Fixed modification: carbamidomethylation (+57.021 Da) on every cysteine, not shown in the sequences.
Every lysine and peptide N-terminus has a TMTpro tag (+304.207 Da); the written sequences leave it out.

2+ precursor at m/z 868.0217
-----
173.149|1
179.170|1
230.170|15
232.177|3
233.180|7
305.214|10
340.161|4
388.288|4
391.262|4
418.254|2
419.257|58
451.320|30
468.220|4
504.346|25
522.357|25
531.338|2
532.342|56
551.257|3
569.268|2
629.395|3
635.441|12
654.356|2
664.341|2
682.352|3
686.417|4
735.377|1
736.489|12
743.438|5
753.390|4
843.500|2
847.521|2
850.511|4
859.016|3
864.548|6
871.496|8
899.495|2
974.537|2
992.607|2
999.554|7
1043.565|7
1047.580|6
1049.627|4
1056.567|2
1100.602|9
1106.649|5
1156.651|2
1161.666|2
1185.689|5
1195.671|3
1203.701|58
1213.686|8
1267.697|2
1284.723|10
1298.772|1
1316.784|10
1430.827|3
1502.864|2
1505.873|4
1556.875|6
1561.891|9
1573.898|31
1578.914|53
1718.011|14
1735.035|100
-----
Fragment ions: precursor at 1735.035; y9 at 1203.701; b1 at 419.257; b2 at 532.342; y1 at 451.320; a2 at 504.346; y2 at 522.357; y4 at 736.489; y3 at 635.441; whole tag at 305.214; b10 at 1284.723; y10 at 1316.784; b8 at 1100.602; b6 at 871.496; b9 at 1213.686; b7 at 999.554; y5 at 864.548; y8 at 1106.649; y9-H2O at 1185.689; b5 at 743.438; a1 at 391.262; internal PGGQ at 340.161; y7 at 1049.627; b4 at 686.417; internal PGGQQ at 468.220; b9-H2O at 1195.671; b3 at 629.395; precursor-H2O 2+ at 859.016; y6 at 992.607; y5-NH3 at 847.521; internal PGGQQT at 569.268; a6 at 843.500; b10-NH3 at 1267.697; y10-H2O at 1298.772
Putative peptide: NLPGGQQTLAK (prob. 99%)
Mass error: +0.2 ppm
Share of listed intensity explained: 72%
Taxon: Python bivittatus

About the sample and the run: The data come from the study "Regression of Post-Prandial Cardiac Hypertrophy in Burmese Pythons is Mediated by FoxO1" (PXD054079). Origin (species): Python bivittatus. Experimental condition: material: heart ventricle tissue; mixed: pooled feeding timepoints (TMT multiplex). Proteins were digested with trypsin. What were the spectra measured on? Q Exactive HF-X. Note that fragments of known charge are reported as if singly charged.